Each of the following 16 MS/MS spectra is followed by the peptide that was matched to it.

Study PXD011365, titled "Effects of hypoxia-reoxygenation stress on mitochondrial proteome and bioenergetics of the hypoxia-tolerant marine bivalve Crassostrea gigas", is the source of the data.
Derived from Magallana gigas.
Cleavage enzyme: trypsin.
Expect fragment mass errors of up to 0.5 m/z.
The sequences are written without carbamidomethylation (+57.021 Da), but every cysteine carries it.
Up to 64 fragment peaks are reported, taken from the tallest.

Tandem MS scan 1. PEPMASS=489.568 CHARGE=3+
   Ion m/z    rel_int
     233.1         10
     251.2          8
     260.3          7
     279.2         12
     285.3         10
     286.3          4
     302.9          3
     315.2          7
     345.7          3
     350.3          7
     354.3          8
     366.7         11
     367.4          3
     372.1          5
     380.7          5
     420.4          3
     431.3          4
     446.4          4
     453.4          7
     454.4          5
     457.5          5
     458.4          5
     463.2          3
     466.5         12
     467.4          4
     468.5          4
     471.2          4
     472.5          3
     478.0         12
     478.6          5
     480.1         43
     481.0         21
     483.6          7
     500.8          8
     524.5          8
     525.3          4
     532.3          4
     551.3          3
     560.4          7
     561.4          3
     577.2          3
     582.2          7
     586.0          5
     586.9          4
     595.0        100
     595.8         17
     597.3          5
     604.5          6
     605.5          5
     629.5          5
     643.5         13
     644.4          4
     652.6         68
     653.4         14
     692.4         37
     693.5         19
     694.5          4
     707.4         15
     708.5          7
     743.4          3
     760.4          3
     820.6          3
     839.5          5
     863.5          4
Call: YDSTHGVFNGEIK
Assignment confidence: confident, 99%
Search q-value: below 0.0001; Neutral mass: 1465.682 Da; Order not fixed by the main ion series: S3-T4, G6-V7, G10-E11, I12-K13
Ions assigned: {"595.0": "y11++", "652.6": "y12++", "707.4": "y6+", "643.5": "y12-H2O++", "279.2": "b2+", "354.3": "y6++", "251.2": "a2+", "500.8": "y9++", "260.3": "y2+", "560.4": "y5+", "708.5": "y6+ iso1", "446.4": "y4+", "863.5": "y8+", "561.4": "y5+ iso1", "760.4": "b7+"}

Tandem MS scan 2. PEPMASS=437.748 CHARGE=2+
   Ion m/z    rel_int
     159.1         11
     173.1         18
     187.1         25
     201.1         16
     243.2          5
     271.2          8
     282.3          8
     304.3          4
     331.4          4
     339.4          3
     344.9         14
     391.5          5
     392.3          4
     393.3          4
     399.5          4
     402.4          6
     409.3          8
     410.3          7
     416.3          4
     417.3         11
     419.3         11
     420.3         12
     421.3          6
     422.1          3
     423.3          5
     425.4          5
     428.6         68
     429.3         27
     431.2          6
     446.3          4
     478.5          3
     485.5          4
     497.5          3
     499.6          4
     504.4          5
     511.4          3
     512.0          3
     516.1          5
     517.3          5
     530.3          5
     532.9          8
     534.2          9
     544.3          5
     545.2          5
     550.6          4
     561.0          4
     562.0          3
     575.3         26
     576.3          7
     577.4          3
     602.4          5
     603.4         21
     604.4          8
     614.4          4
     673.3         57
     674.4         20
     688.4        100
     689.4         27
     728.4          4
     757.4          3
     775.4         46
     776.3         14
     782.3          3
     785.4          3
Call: VSLEDALK
Assignment confidence: confident, 99%
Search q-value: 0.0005; Neutral mass: 873.481 Da; Order not fixed by the main ion series: A6-L7
Ions assigned: {"688.4": "y6+", "428.6": "precursor-H2O++", "775.4": "y7+", "689.4": "y6+ iso1", "575.3": "y5+", "187.1": "b2+", "776.3": "y7+ iso1", "344.9": "y6++", "159.1": "a2+", "282.3": "b3-H2O+", "576.3": "y5+ iso1", "544.3": "b5+", "243.2": "y2-NH3+", "446.3": "y4+", "728.4": "b7+", "757.4": "y7-H2O+"}

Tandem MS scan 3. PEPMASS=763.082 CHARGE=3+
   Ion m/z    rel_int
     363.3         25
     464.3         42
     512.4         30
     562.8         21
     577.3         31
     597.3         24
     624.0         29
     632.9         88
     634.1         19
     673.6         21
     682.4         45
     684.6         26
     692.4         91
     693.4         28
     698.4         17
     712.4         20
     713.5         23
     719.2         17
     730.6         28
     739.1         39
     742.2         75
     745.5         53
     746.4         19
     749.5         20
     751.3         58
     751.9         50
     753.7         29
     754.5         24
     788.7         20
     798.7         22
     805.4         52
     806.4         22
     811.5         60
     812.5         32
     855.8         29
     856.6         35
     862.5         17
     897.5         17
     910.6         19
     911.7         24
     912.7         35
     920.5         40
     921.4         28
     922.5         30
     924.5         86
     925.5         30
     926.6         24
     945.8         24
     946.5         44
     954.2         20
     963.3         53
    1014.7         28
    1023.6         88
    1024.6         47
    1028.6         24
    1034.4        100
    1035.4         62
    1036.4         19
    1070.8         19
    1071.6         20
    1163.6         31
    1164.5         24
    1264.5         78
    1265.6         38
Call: IKELLDVLVTENDLDLTSEK
Assignment confidence: confident, 99%
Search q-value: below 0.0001; Neutral mass: 2286.224 Da; Order not fixed by the main ion series: I1-L5, S18-K20
Ions assigned: {"1034.4": "y9+", "692.4": "y6+", "632.9": "y11++", "1023.6": "b9+ or y18++", "924.5": "b8+", "1264.5": "y11+", "742.2": "b13++", "1035.4": "y9+ iso1", "811.5": "b7+", "963.3": "b17++", "805.4": "y7+", "682.4": "y12++", "464.3": "y4+", "920.5": "y8+", "739.1": "y13++", "1265.6": "y11+ iso1", "912.7": "b16++", "812.5": "b7+ iso1", "577.3": "y5+", "1163.6": "y10+", "925.5": "b8+ iso1", "512.4": "b9++", "855.8": "b15++", "921.4": "y8+ iso1", "1014.7": "y18-H2O++", "693.4": "y6+ iso1", "684.6": "b12++", "363.3": "y3+", "597.3": "b5+", "1164.5": "y10+ iso1", "806.4": "y7+ iso1", "798.7": "b14++", "562.8": "b10++", "788.7": "y14++", "712.4": "b6+", "954.2": "b17-H2O++"}

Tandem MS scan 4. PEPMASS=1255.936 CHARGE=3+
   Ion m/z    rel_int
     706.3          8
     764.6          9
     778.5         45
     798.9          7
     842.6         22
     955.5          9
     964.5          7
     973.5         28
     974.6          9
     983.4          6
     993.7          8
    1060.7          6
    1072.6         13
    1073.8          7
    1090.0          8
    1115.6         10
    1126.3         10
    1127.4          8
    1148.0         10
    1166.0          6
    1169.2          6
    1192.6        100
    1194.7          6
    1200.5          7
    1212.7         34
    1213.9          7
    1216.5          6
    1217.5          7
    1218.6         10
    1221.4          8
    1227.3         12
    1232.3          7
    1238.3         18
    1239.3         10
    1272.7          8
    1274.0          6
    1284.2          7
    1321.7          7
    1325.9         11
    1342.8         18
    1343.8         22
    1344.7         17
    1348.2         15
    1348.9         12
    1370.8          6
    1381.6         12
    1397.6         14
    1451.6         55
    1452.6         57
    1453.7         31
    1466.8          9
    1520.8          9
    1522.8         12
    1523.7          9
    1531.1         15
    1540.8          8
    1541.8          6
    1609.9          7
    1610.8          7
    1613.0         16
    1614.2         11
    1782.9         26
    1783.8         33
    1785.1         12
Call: TSPQEYPAVVQAAPTPQFAPYAPPTQYTAGM(ox)ELDL
Assignment confidence: probable, 90%
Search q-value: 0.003; Neutral mass: 3764.786 Da; Order not fixed by the main ion series: T1-Y6, P7-V9, Q11-A13, P14-T15, P16-A19, P20-Y21, A22-L35
Ions assigned: {"1451.6": "y13+ or b27++", "1783.8": "y16+ iso1", "973.5": "b9+", "1782.9": "y16+", "1342.8": "b13+", "1072.6": "b10+", "1522.8": "y14+", "1523.7": "y14+ iso1", "955.5": "b9-H2O+", "974.6": "b9+ iso1", "706.3": "b6+", "1540.8": "b15+", "1609.9": "a16+", "1073.8": "b10+ iso1", "1541.8": "b15+ iso1"}

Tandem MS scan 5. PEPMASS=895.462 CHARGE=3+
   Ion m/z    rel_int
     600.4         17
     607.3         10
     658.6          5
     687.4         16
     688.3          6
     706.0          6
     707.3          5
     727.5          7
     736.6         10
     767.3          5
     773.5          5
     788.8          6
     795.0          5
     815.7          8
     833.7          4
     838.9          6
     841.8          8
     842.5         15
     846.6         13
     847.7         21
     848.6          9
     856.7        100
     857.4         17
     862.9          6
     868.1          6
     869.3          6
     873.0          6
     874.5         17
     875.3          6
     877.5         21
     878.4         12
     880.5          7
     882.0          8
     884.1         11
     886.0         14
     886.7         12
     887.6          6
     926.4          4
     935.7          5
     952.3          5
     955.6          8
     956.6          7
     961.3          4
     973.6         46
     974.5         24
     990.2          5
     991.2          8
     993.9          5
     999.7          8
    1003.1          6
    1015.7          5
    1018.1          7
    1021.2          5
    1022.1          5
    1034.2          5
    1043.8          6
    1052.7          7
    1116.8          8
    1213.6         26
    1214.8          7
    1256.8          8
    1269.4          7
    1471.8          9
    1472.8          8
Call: KESSVLETVPSVNTPTEAQSPLQSR
Assignment confidence: confident, 99%
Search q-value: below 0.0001; Neutral mass: 2683.364 Da; Order not fixed by the main ion series: K1-L6, P10-V12, N13-T14, E17-A18, P21-R25
Ions assigned: {"856.7": "y16++", "973.6": "b9+", "1213.6": "y11+", "974.5": "b9+ iso1", "874.5": "b8+", "600.4": "y5+", "687.4": "y6+", "736.6": "b14++", "1471.8": "b14+", "815.7": "y7+", "1116.8": "y10+", "999.7": "b19++", "955.6": "b9-H2O+", "1256.8": "b12+", "1472.8": "b14+ iso1", "1214.8": "y11+ iso1", "1052.7": "b10-H2O+", "688.3": "y6+ iso1", "875.3": "b8+ iso1", "773.5": "b7+", "935.7": "b18++", "1021.2": "y19++", "1015.7": "y9+"}

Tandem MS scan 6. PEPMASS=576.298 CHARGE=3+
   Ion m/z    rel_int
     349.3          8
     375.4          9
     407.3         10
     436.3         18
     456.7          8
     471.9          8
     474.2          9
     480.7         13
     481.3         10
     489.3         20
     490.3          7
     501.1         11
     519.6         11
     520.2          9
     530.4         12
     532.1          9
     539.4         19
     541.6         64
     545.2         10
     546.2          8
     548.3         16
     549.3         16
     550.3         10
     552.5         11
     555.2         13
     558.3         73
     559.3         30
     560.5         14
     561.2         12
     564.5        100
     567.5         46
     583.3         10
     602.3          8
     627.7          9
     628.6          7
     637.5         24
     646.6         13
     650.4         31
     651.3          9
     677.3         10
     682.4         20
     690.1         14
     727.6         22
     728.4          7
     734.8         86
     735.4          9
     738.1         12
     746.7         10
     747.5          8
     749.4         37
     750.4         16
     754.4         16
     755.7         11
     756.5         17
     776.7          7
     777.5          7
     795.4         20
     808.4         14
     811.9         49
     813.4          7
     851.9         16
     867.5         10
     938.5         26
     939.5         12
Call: DTSMIESTIVTLSTTK
Assignment confidence: confident, 99%
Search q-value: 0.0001; Protein: Deleted in malignant brain tumors 1 protein (A0A8W8NNA0); Species: Magallana gigas; Neutral mass: 1725.872 Da; Order not fixed by the main ion series: D1-I5, S7-I9, T14-K16
Ions assigned: {"749.4": "y7+", "650.4": "y6+", "539.4": "b10++", "436.3": "y4+", "750.4": "y7+ iso1", "548.3": "b5+", "549.3": "y5+", "690.1": "b13++", "646.6": "b12++", "677.3": "b6+", "651.3": "y6+ iso1", "520.2": "a5+", "349.3": "y3+"}

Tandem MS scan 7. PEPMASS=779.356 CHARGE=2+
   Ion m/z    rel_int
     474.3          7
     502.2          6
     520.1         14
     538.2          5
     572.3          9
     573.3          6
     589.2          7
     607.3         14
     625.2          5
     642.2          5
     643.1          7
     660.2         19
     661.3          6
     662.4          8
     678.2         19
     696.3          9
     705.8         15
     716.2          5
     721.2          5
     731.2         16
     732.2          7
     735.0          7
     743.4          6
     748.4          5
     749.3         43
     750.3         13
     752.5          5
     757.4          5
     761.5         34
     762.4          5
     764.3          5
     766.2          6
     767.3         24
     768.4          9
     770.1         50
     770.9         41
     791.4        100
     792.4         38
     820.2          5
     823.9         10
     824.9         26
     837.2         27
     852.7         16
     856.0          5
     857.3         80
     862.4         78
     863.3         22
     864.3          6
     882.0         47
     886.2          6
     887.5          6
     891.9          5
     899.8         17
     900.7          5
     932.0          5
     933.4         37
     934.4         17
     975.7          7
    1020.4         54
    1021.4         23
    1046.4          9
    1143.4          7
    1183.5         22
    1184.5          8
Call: SEGTYSAAPDDAVFK
Assignment confidence: confident, 99%
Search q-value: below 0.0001; Neutral mass: 1556.697 Da; Order not fixed by the main ion series: S1-T4, D10-K15
Ions assigned: {"791.4": "y7+", "862.4": "y8+", "1020.4": "y10+", "770.1": "precursor-H2O++", "749.3": "b8-H2O+", "792.4": "y7+ iso1", "933.4": "y9+", "767.3": "b8+", "1021.4": "y10+ iso1", "1183.5": "y11+", "863.3": "y8+ iso1", "678.2": "b7-H2O+", "934.4": "y9+ iso1", "520.1": "b5-H2O+", "607.3": "b6-H2O+", "750.3": "b8-H2O+ iso1", "696.3": "b7+", "768.4": "b8+ iso1", "1184.5": "y11+ iso1", "864.3": "b9+", "538.2": "b5+", "625.2": "b6+"}

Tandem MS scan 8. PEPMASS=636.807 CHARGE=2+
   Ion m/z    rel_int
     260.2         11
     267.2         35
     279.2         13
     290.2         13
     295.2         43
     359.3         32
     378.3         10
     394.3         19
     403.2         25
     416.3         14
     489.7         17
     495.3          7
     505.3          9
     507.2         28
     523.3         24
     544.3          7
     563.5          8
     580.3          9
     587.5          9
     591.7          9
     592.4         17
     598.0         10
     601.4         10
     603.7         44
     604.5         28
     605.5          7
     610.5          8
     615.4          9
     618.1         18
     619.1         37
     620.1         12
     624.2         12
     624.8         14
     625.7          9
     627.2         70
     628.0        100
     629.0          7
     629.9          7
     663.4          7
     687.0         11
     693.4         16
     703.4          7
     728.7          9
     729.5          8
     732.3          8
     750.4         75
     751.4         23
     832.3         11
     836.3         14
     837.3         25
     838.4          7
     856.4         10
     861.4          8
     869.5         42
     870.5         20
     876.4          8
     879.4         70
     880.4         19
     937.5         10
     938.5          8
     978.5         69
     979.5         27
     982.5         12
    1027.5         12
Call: FFVEGTSSGDVK
Assignment confidence: confident, 99%
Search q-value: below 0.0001; Neutral mass: 1271.599 Da; Order not fixed by the main ion series: S7-D10, V11-K12
Ions assigned: {"628.0": "precursor-H2O++", "750.4": "y8+", "879.4": "y9+", "978.5": "y10+", "295.2": "b2+", "267.2": "a2+", "979.5": "y10+ iso1", "523.3": "b4+", "751.4": "y8+ iso1", "880.4": "y9+ iso1", "394.3": "b3+", "592.4": "y6+", "693.4": "y7+", "1027.5": "b10+", "580.3": "b5+", "505.3": "y5+ or b4-H2O+", "732.3": "y8-H2O+", "861.4": "y9-H2O+", "563.5": "y11++", "495.3": "a4+", "663.4": "b6-H2O+"}

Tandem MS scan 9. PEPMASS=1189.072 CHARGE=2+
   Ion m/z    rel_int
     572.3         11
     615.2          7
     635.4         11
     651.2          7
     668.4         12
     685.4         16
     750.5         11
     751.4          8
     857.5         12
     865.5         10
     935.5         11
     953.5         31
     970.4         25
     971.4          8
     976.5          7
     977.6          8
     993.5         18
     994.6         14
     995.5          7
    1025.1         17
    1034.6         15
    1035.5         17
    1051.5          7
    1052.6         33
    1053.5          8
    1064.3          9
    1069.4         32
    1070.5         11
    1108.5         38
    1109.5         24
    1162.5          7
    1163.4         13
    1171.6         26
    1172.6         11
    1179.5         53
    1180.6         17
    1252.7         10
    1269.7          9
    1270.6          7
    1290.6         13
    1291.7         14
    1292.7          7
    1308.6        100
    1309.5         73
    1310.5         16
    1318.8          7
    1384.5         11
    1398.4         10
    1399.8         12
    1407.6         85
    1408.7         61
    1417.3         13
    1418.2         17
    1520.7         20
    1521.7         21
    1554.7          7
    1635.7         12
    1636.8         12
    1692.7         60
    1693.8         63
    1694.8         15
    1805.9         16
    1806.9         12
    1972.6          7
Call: TNLNEIGDIVEADQDDLDFLK
Assignment confidence: confident, 99%
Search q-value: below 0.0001; Neutral mass: 2376.129 Da; Order not fixed by the main ion series: T1-L3, N4-E5, L17-K21
Ions assigned: {"1308.6": "y11+", "1407.6": "y12+", "1309.5": "y11+ iso1", "1693.8": "y15+ iso1", "1408.7": "y12+ iso1", "1692.7": "y15+", "1179.5": "y10+", "1108.5": "y9+", "1052.6": "b10-NH3+", "1069.4": "b10+", "953.5": "b9-NH3+", "970.4": "b9+", "1109.5": "y9+ iso1", "1521.7": "y13+ iso1", "1520.7": "y13+", "993.5": "y8+", "1025.1": "y18++", "1805.9": "y16+", "685.4": "b6+", "994.6": "y8+ iso1", "1290.6": "y11-H2O+", "1636.8": "y14+ iso1", "1635.7": "y14+", "857.5": "b8+", "1806.9": "y16+ iso1", "572.3": "b5+", "750.5": "y6+", "1070.5": "b10+ iso1", "1384.5": "b13+", "635.4": "y5+", "865.5": "y7+", "1269.7": "b12+", "1053.5": "b10-NH3+ iso1", "971.4": "b9+ iso1", "1051.5": "b10-H2O+", "1270.6": "b12+ iso1", "976.5": "y8-NH3+", "1162.5": "y10-NH3+"}

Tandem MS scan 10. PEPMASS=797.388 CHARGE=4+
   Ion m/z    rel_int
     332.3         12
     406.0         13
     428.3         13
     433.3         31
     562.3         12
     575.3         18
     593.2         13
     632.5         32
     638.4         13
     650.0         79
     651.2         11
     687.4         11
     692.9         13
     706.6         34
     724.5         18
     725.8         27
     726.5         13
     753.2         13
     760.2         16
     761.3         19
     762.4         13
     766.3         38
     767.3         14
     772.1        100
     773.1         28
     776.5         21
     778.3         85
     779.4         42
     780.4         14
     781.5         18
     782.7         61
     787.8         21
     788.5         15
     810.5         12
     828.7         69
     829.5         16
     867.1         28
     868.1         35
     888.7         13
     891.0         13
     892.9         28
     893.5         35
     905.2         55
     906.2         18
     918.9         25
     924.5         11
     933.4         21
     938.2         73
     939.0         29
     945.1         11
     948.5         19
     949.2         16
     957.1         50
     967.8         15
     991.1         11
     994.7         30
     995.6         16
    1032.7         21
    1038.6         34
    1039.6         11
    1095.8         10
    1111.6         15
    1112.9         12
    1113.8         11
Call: LGKPELASDSLYQEIMLPCWEHQSAQR
Assignment confidence: probable, 90%
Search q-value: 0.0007; Neutral mass: 3185.523 Da; Order not fixed by the main ion series: L1-L6, A7-L11, P18-W20, H22-R27
Ions assigned: {"772.1": "y12++", "650.0": "y10++", "828.7": "y13++", "957.1": "y15++", "766.3": "b14++", "706.6": "y11++", "1038.6": "y16++", "892.9": "y14++", "1111.6": "b11+", "692.9": "y16+++ or b13-H2O++", "726.5": "y6+", "428.3": "y7++", "638.4": "b6+", "888.7": "b16++", "945.1": "b17++"}

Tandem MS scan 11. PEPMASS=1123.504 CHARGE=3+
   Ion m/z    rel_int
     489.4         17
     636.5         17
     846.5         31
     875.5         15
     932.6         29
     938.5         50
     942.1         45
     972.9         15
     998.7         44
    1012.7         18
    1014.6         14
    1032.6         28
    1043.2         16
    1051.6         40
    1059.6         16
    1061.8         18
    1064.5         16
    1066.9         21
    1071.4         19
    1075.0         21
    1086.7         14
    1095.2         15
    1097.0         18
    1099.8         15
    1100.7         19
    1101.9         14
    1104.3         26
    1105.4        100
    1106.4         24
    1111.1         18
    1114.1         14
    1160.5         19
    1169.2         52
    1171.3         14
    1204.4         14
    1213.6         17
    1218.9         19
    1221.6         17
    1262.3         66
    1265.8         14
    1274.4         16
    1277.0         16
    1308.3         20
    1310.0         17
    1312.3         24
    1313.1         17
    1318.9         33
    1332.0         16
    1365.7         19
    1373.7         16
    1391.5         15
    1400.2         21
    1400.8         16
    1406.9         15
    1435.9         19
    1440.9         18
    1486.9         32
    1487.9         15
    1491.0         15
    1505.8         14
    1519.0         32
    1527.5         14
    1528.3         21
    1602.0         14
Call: GAWPSAYLSVQNVIDCGNAGSCEGGDDVGVWK
Assignment confidence: confident, 99%
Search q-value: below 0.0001; Protein: cathepsin X (CGI_10010480, K1P5K4); Species: Magallana gigas; Neutral mass: 3367.490 Da; Order not fixed by the main ion series: G1-S5, S9-V10, N12-V13, C16-A19, G20-S21, C22-E23, G25-V28, G29-V30, W31-K32
Ions assigned: {"1105.4": "y21++", "1262.3": "y24++", "1169.2": "y22++", "942.1": "y18++", "998.7": "y19++", "1318.9": "y25++", "1519.0": "b30++", "1486.9": "b14+", "846.5": "b8+", "932.6": "y9+", "1032.6": "b10+", "1400.2": "y26++", "1218.9": "y23++ or b23++", "1365.7": "y13+", "1435.9": "y27++", "1440.9": "b28++", "1221.6": "y11+", "489.4": "y4+", "1373.7": "b13+", "875.5": "y8+", "1487.9": "b14+ iso1", "1391.5": "b27++ or y26-H2O++", "1602.0": "b15+", "1014.6": "b10-H2O+"}

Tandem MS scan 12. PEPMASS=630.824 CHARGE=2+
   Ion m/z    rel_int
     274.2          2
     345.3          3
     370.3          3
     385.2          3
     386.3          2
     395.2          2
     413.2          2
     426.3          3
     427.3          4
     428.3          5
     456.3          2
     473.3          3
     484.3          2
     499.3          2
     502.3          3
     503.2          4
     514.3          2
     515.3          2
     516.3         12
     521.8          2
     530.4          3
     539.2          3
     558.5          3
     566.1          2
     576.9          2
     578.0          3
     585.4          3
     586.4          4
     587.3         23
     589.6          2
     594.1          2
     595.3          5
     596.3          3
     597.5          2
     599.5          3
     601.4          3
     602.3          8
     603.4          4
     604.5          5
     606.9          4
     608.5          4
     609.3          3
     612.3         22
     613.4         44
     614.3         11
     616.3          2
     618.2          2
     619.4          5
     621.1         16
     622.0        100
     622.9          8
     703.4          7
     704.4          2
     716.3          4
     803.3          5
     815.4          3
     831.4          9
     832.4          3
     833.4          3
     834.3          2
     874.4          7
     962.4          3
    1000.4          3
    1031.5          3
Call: QTSIQTEQTPK
Assignment confidence: confident, 99%
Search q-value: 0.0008; Neutral mass: 1259.633 Da; Order not fixed by the main ion series: Q1-T2, S3-I4, T9-K11
Ions assigned: {"622.0": "precursor-H2O++", "516.3": "y9++", "831.4": "y7+", "602.3": "y5+", "703.4": "y6+", "603.4": "y5+ iso1", "832.4": "y7+ iso1", "1031.5": "y9+", "585.4": "y5-NH3+", "1000.4": "b9-NH3+", "345.3": "y3+", "473.3": "y4+", "456.3": "y4-NH3+", "413.2": "b4-NH3+", "704.4": "y6+ iso1"}

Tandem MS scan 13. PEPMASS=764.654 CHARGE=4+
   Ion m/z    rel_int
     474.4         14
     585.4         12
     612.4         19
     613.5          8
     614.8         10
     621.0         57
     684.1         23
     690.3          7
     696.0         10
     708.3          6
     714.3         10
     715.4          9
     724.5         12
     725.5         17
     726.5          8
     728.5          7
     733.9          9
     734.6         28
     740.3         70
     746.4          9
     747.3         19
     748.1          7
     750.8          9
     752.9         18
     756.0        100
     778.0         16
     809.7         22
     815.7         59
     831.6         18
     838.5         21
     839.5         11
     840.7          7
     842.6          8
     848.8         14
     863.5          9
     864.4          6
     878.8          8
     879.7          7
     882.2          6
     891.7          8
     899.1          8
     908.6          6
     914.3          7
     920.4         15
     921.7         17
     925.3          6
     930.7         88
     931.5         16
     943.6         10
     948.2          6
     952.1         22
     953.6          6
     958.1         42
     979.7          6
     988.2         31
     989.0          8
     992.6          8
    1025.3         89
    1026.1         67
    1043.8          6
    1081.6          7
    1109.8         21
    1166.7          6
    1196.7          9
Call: AILSQVLLDQDPTDVALNQDEFNQLKK
Assignment confidence: probable, 90%
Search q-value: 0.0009; Neutral mass: 3054.587 Da; Order not fixed by the main ion series: A1-I2, S4-Q5, T13-V15, A16-K27
Ions assigned: {"930.7": "y16++", "740.3": "y19+++", "815.7": "y21+++", "621.0": "y16+++", "958.1": "y25+++", "988.2": "y17++", "1109.8": "y19++", "838.5": "b8+", "612.4": "b6+", "831.6": "y14++ or b16-H2O++", "725.5": "b7+", "778.0": "y20+++", "920.4": "y24+++", "848.8": "y22+++", "724.5": "y12++", "839.5": "b8+ iso1", "1196.7": "b11+", "746.4": "b14-H2O++", "726.5": "b7+ iso1", "613.5": "b6+ iso1", "1081.6": "b10+", "882.2": "y15++", "953.6": "b9+"}

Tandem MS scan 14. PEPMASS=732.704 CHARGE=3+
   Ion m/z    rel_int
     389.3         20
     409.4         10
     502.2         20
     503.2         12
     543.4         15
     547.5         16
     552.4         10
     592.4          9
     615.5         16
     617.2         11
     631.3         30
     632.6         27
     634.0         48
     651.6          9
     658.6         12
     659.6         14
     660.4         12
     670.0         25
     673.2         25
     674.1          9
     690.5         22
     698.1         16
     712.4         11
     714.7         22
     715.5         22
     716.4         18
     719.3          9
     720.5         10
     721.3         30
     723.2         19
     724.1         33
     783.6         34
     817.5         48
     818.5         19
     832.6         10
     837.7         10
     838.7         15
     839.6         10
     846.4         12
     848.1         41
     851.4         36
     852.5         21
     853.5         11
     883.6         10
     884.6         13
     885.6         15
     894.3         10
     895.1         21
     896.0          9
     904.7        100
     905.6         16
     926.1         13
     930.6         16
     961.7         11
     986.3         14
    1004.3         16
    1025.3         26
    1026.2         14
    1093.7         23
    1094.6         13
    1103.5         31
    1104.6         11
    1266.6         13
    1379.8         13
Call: LLSLCSDNTVYLWEINQK
Assignment confidence: confident, 99%
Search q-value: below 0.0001; Neutral mass: 2195.090 Da; Order not fixed by the main ion series: L1-L4, C5-V10, Q17-K18
Ions assigned: {"904.7": "b15++", "817.5": "y6+", "634.0": "b11++", "848.1": "b14++", "783.6": "b13++", "1103.5": "b10+", "631.3": "y5+", "1093.7": "y8+", "690.5": "b12++", "502.2": "y4+", "389.3": "y3+", "818.5": "y6+ iso1", "547.5": "y8++", "930.6": "y7+", "543.4": "b10-H2O++", "885.6": "y14++", "1094.6": "y8+ iso1", "1379.8": "b12+", "1266.6": "b11+", "1104.6": "b10+ iso1", "961.7": "b16++", "552.4": "b10++", "409.4": "b4-H2O+ or y6++"}

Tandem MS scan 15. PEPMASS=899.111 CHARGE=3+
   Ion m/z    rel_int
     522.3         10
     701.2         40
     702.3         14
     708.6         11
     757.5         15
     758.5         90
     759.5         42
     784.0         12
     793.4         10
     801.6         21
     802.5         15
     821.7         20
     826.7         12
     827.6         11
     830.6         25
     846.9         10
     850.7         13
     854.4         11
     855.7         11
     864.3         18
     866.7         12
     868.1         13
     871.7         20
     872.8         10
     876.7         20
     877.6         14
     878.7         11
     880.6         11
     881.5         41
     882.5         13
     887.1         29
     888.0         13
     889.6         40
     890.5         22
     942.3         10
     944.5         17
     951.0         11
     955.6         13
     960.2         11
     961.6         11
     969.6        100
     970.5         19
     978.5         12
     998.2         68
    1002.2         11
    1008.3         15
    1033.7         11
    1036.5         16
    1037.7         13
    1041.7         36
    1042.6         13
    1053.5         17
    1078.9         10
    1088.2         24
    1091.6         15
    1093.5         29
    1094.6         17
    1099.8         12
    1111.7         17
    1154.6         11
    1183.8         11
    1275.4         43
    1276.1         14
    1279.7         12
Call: FYAISEHTSPVLAWGFMGPESQLK
Assignment confidence: probable, 90%
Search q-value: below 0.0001; Neutral mass: 2694.311 Da; Order not fixed by the main ion series: F1-A13, G15-F16, P19-S21, Q22-L23
Ions assigned: {"969.6": "b17++", "758.5": "y7+", "998.2": "b18++", "1275.4": "b23++", "759.5": "y7+ iso1", "701.2": "y6+", "889.6": "y8+", "1093.5": "y10+", "830.6": "y15++ or b15++", "890.5": "y8+ iso1", "1094.6": "y10+ iso1", "1036.5": "y9+ or b9+", "702.3": "y6+ iso1", "1279.7": "y11+", "1154.6": "b21++"}

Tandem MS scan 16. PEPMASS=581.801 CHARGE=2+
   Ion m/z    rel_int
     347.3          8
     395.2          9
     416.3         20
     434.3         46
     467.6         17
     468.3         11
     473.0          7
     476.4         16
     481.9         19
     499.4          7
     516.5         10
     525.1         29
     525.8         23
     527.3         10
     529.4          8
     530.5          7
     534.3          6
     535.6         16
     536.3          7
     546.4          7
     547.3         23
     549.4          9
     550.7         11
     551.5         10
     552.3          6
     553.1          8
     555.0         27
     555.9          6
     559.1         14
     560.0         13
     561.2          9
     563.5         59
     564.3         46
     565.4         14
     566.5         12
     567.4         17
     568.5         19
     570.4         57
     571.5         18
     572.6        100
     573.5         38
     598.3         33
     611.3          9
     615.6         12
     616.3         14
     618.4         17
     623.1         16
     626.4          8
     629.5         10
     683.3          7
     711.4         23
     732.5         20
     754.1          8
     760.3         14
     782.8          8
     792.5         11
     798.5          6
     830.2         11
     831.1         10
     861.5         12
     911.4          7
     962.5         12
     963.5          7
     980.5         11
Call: EATENAISTVK
Assignment confidence: confident, 99%
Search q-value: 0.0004; Neutral mass: 1161.587 Da; Order not fixed by the main ion series: E1-A2, T9-K11
Ions assigned: {"572.6": "precursor-H2O++", "434.3": "y4+", "598.3": "b6-H2O+", "711.4": "b7-H2O+", "547.3": "y5+", "416.3": "y4-H2O+", "732.5": "y7+", "481.9": "y9++", "618.4": "y6+", "616.3": "b6+", "861.5": "y8+", "962.5": "y9+", "527.3": "b5-H2O+", "529.4": "y5-H2O+", "347.3": "y3+", "963.5": "y9+ iso1", "798.5": "b8-H2O+"}